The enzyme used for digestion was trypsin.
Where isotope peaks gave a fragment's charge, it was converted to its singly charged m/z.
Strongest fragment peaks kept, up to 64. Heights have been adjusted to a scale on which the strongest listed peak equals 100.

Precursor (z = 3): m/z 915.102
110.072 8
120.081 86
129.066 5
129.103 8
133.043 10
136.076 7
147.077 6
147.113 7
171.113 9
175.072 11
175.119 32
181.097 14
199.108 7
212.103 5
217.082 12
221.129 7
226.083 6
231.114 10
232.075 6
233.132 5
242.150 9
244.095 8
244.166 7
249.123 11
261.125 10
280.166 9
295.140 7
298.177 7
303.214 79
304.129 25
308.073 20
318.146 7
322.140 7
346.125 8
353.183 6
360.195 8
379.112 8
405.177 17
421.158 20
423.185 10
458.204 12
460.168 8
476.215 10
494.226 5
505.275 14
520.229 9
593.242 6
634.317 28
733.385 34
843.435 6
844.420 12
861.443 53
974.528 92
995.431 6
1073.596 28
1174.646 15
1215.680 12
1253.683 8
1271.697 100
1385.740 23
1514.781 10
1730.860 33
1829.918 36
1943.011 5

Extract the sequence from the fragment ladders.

Neutral precursor mass: 2742.284 Da, from m/z 915.102 at charge 3+.

With water plus a proton (19.018) as the starting point, the y ladder from the C-terminus reads:
y1 175.119: +156.101 = R
y2 303.214: +128.095 = K
y4 505.275: +202.061 = tentatively A + M, or D + S, order unknown
y5 634.317: +129.042 = E
y6 733.385: +99.068 = V
y7 861.443: +128.058 = Q
y8 974.528: +113.085 = L/I
y9 1073.596: +99.068 = V
y10 1174.646: +101.050 = T
y11 1271.697: +97.051 = P
y12 1385.740: +114.043 = N
y13 1514.781: +129.041 = E
y15 1730.860: +216.079 = tentatively D + T, or E + S, order unknown
y16 1829.918: +99.058 = V
y17 1943.011: +113.093 = L/I
Final y -> MH+: 800.28 = unidentified residues

Reading from the N-terminal end, the b series starts at a proton (1.007):
b2 175.072: +174.065 = tentatively S + S
b3 322.140: +147.068 = F
b4 423.185: +101.045 = T
b5 494.226: +71.041 = A

Between the cleavages of b 494.226 and y 1943.011, by the precursor mass: 307.06 = tentatively C(+57.02) + M(+15.99), order unknown

Partial sequence: [174.065 Da]FTA[307.06 Da]LV[216.079 Da]ENPTVLQVE[202.061 Da]KR. I and L are not distinguished.

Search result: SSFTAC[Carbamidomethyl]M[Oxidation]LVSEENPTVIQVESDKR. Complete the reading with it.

174.065 Da is SS, whose residues add up to 174.064.
307.06 Da is C[Carbamidomethyl]M[Oxidation], whose residues add up to 307.066.
216.079 Da is SE, whose residues add up to 216.075.
202.061 Da is SD, whose residues add up to 202.059.
The peptide's calculated mass is 2742.284 Da.

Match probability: 99%
Fragment ions:
imm. F: 120.081
imm. C(cam): 133.043
a2: 147.077
int. PT-CO: 171.113
b2: 175.072
y1: 175.119
int. PT-H2O: 181.097
int. PT: 199.108
int. NP: 212.103
int. SE: 217.082
int. FT-CO: 221.129
int. EN-H2O: 226.083
int. FT-H2O: 231.114
int. AC[Carbamidomethyl]: 232.075
int. M[Oxidation]L-CO: 233.132
int. IQ: 242.150
int. EN: 244.095
int. FT: 249.123
int. M[Oxidation]L: 261.125
int. PTV-H2O: 280.166
int. PTV: 298.177
y2: 303.214
b3-H2O: 304.129
int. C[Carbamidomethyl]M[Oxidation]: 308.073
b3: 322.140
int. SEE: 346.125
int. M[Oxidation]LV: 360.195
int. AC[Carbamidomethyl]M[Oxidation]: 379.112
b4-H2O: 405.177
int. C[Carbamidomethyl]M[Oxidation]L: 421.158
b4: 423.185
int. SEEN: 460.168
b5-H2O: 476.215
b5: 494.226
y4: 505.275
int. C[Carbamidomethyl]M[Oxidation]LV: 520.229
y5: 634.317
y6: 733.385
y7-H2O: 843.435
y7-NH3: 844.420
y7: 861.443
y8: 974.528
b9-H2O: 995.431
y9: 1073.596
y10: 1174.646
y11-H2O: 1253.683
y11: 1271.697
y12: 1385.740
y13: 1514.781
y15: 1730.860
y16: 1829.918
y17: 1943.011